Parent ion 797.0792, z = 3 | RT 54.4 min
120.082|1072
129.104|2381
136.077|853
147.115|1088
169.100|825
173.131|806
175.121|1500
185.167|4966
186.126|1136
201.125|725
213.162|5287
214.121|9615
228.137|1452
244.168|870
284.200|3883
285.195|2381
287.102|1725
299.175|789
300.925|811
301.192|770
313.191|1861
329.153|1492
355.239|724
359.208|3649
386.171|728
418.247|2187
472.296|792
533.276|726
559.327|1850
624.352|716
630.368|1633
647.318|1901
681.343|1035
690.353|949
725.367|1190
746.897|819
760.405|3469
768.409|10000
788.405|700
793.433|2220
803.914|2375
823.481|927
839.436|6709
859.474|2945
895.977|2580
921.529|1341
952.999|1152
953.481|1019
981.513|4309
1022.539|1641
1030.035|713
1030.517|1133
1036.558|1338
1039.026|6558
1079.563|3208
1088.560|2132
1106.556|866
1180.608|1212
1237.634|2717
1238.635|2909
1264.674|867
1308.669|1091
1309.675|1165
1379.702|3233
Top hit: GGVVDGNIANLDDIN[+0.9840]KYASLPSR
Confidence: firm, 99%
Other contenders: -
Modified residues: deamidation on N15; Molecular formula: C102H165N29O37; Calculated mass: 2388.1921 Da; Precursor mass error: +9.9 ppm; Bond coverage: 18 of 22; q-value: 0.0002; Residues the ladder does not order: G1-V3, D13-I14, P21-S22
Assigned peaks:
136.077	immonium Y
173.131	internal-SL-28
175.121	y1
186.126	a3
201.125	internal-SL
214.121	b3
228.137	y4-17^2
285.195	a4
287.102	internal-DGN
299.175	internal-NIA
313.191	b4
359.208	y3
386.171	internal-VDGN
472.296	y4
559.327	y5
630.368	y6
681.343	y12-18^2
690.353	y12^2
746.897	y13^2
793.433	y7
803.914	y14^2
839.436	y15^2
895.977	y16^2
921.529	y8
952.999	y17^2
981.513	y18^2
1030.035	y19-18^2
1030.517	y19-17^2
1036.558	y9
1039.026	y19^2
1079.563	y20-18^2
1088.560	y20^2
1264.674	y11
1379.702	y12

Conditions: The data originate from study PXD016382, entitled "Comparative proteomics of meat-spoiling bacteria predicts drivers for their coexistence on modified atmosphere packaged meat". Conditions of this sample: material: bacterial cells; medium: meat simulation medium; time: exponential growth phase. For digestion, trypsin was used. Instrument: Q Exactive HF-X (fragmentation by HCD).